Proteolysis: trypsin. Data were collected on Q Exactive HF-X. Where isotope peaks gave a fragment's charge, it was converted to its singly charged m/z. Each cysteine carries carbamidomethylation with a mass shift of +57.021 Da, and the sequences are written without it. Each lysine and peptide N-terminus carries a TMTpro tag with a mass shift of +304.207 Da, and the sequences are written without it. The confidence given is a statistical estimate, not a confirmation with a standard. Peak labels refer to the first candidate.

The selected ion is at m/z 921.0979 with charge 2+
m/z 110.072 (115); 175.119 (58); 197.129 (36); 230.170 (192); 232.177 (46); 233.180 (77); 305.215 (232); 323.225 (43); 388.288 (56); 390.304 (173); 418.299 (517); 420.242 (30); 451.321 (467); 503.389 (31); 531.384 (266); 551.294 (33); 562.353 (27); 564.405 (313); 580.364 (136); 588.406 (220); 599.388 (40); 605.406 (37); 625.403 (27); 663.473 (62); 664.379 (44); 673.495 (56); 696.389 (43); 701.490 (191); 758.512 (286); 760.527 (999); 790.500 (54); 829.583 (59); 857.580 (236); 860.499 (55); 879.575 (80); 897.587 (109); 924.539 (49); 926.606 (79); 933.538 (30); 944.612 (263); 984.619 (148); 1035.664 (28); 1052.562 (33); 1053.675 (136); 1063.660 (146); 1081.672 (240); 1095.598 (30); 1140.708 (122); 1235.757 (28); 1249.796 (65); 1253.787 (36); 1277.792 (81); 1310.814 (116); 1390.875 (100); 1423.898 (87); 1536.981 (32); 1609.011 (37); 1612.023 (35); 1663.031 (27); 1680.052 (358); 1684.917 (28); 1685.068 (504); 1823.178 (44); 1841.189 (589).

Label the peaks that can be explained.
mz,ion
451.321,y1+
564.405,y2+
663.473,y3+
760.527,y4+
897.587,y5+
984.619,y6+
1140.708,y8+
1253.787,y9+
1310.814,y10+
1423.898,y11+
418.299,b1+
531.384,b2+
588.406,b3+
701.490,b4+
758.512,b5+
857.580,b6+
944.612,b7+
1081.672,b8+
1277.792,b10+
1390.875,b11+
926.606,b7-H2O+
1063.660,b8-H2O+
390.304,a1+
503.389,a2+
673.495,a4+
829.583,a6+
1053.675,a8+
1249.796,a10+
1841.189,parent+
197.129,internal PV
110.072,Imm-H
305.215,tag ion

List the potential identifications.
LIGLGVSHPVLK, 99%